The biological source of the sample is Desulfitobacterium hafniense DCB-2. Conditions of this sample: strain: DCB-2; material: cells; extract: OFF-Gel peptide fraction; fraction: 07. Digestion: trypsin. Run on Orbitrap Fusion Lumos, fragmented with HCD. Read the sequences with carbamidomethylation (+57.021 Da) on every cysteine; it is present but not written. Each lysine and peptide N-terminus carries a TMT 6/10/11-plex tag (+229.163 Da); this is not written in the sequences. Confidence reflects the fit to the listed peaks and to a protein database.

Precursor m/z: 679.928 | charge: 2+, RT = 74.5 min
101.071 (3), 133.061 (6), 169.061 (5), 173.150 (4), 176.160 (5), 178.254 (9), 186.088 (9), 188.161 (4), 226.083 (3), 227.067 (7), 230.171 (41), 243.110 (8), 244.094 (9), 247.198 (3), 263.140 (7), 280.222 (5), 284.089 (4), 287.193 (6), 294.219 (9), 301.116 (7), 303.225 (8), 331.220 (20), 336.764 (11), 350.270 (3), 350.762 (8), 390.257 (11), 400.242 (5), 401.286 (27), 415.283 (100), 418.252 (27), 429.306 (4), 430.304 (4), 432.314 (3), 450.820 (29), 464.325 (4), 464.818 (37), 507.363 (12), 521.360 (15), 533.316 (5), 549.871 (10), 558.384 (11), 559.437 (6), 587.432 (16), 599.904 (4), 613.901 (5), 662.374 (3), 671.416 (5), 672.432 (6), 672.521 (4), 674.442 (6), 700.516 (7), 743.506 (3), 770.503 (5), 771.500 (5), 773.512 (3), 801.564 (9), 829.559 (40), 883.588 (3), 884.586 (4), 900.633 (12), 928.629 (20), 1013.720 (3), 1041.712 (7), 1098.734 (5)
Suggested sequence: KIEVIGQN
Confidence in the match: 99%
Monoisotopic mass: 1357.8335 Da
Bonds covered: 7 of 7
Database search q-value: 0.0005
Protein match: UPF0735 ACT domain-containing protein DSY2247 (DSY2247, Q24VA6)
Protein positions: 143-150
Taxon: Desulfitobacterium hafniense
Observed mass: 1357.841 Da
Fragment matches: 101.071 Q immonium | 133.061 y1 | 230.171 cleaved tag | 243.110 y2-H2O | 244.094 y2-NH3 | 301.116 y3-NH3 | 464.818 b4^2+ | 521.360 b5^2+ | 549.871 b6^2+ | 559.437 a1 | 587.432 b1 | 613.901 b7^2+ | 671.416 precursor-NH3^2+ | 672.521 a2 | 700.516 b2 | 801.564 a3 | 829.559 b3 | 900.633 a4 | 928.629 b4 | 1013.720 a5 | 1041.712 b5 | 1098.734 b6